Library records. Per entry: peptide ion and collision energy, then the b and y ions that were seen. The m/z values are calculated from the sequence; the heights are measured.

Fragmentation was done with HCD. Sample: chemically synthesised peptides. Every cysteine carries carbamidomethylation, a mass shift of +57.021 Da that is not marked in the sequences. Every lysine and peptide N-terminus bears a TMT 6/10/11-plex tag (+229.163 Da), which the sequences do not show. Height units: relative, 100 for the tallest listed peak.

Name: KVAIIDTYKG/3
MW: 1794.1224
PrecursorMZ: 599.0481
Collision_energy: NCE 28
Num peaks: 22
294.218 8 b1^2
343.752 18 b2^2
379.270 54 b3^2
433.297 15 y2
435.812 75 b4^2
492.355 58 b5^2
549.868 100 b6^2
555.324 1 y8^2
587.428 3 b1
596.361 17 y3
600.392 23 b7^2
681.924 7 b8^2
697.408 34 y4
757.534 3 b3
812.435 27 y5
870.618 3 b4
925.519 17 y6
983.702 1 b5
1038.603 7 y7
1098.729 2 b6
1109.640 3 y8
1208.709 1 y9

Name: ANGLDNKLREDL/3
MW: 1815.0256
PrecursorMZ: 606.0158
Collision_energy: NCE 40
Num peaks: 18
132.102 13 y1
247.129 6 y2
301.207 39 b1
415.250 19 b2
472.272 61 b3
501.811 6 y6^2
532.273 16 y4
558.832 97 y7^2
585.356 29 b4
586.345 74 b7^2
642.887 26 b8^2
645.357 10 y5
672.888 3 y9^2
700.383 100 b5
701.399 42 y10^2
758.420 19 y11^2
785.459 3 b10^2
814.426 13 b6

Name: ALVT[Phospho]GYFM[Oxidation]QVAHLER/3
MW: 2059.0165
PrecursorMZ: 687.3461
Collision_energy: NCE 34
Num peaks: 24
175.119 26 y1
277.656 15 y4^2
301.207 8 b1
304.162 16 y2
313.174 9 y5^2
362.709 8 y6^2
414.291 19 b2
417.246 24 y3
426.738 4 y7^2
500.256 18 y8^2
513.360 19 b3
554.305 45 y4
573.790 21 y9^2
625.342 100 y5
683.832 2 y11^2
694.374 1 b4
724.410 46 y6
751.395 7 b5
852.469 41 y7
914.459 17 b6
999.504 12 y8
1061.527 5 b7
1146.572 4 y9
1208.562 1 b8